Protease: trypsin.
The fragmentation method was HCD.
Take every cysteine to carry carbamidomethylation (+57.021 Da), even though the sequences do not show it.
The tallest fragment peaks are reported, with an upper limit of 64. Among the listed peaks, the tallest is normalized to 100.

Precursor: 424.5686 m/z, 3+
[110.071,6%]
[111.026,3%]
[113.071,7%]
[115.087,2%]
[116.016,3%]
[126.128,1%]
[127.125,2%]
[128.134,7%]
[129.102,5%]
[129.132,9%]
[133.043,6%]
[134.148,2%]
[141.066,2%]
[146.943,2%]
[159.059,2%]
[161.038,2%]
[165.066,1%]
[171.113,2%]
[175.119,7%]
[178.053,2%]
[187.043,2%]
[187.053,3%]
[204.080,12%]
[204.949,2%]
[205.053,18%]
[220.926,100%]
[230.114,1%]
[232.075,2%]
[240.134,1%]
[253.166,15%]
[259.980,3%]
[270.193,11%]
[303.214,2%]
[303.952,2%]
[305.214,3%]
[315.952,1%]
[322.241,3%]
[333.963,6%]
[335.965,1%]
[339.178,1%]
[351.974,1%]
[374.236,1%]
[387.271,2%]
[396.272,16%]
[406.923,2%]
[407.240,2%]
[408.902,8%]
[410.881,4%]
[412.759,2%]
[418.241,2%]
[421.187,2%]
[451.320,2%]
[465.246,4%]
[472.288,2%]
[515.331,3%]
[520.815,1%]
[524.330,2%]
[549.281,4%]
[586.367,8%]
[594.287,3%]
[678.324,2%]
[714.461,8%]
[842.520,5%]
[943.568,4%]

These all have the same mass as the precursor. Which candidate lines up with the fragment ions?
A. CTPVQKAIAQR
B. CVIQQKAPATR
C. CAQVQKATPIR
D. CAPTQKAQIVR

Answer: D (CAPTQKAQIVR). b and y ions matched: 1 for A, 1 for B, 3 for C and 10 for D.

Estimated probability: 0.99
Annotation:
m/z 204.080: a2
m/z 714.461: y6
m/z 586.367: y5
m/z 175.119: y1
m/z 133.043: a1
m/z 842.520: y7
m/z 943.568: y8
m/z 515.331: y4
m/z 472.288: y8++
m/z 387.271: y3
m/z 232.075: b2
m/z 520.815: y9++